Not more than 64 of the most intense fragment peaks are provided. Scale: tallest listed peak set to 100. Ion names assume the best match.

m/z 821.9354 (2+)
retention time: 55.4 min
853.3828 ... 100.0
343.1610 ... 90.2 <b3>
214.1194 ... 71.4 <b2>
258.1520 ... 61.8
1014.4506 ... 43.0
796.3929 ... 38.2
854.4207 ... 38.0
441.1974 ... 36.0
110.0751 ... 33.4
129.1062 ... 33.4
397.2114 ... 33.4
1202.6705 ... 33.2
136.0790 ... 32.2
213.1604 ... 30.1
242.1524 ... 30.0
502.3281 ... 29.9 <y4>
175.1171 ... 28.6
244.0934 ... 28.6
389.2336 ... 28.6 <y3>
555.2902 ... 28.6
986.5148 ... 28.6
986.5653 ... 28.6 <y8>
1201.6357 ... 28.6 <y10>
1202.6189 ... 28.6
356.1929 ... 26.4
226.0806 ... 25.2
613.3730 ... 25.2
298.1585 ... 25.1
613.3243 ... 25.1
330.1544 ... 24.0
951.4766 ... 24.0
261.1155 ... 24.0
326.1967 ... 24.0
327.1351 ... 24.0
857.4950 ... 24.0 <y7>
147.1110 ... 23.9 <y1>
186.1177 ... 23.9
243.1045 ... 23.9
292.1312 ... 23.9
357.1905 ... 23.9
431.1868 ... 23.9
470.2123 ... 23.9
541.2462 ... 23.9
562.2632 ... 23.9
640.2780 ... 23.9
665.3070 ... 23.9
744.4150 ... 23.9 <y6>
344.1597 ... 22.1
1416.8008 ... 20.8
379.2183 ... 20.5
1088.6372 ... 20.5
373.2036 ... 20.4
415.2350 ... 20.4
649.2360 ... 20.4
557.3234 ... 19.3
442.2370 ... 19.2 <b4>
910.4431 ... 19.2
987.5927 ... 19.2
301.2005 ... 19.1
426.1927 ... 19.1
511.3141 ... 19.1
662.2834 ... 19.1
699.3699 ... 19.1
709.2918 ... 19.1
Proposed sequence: VNEVNTEINQLIEK
Match confidence: high, 99%
Also possible: none found
Monoisotopic mass: 1641.8574 Da; Precursor mass error: -0.7 ppm; Share of listed intensity explained: 20%; Bond coverage: 9 of 13; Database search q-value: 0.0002; Source protein: Intraflagellar transport protein 81 homolog (Ift81, O35594); Position in protein: 316-329; Species: Mus musculus; Observed mass: 1641.856 Da

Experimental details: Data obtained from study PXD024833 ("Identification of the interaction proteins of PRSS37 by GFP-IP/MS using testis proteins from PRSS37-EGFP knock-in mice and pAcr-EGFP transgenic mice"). Sample species: Mus musculus. Conditions of this sample: material: testis; genotype: pAcr-EGFP transgenic; extract: anti-GFP immunoprecipitation. Protease used: trypsin. The peptides were measured on TripleTOF 5600.